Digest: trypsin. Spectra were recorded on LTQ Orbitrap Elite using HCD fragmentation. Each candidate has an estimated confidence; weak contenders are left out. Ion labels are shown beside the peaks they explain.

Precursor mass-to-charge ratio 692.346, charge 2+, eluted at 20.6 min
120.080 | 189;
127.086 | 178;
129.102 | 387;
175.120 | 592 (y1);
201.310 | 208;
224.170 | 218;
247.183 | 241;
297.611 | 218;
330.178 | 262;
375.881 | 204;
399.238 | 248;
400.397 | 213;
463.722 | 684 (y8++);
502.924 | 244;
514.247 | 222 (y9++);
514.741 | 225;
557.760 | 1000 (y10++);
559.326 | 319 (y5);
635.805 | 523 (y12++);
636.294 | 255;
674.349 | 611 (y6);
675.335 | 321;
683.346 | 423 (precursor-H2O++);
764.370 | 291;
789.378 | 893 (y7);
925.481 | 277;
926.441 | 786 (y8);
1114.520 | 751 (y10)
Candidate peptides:
1. LGVSTHDDAELAR: 0.99
PTMs: none
Intensity explained: 62%
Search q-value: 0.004
Measured neutral mass: 1382.677 Da
Order not shown by the fragments: G2-V3, A9-A12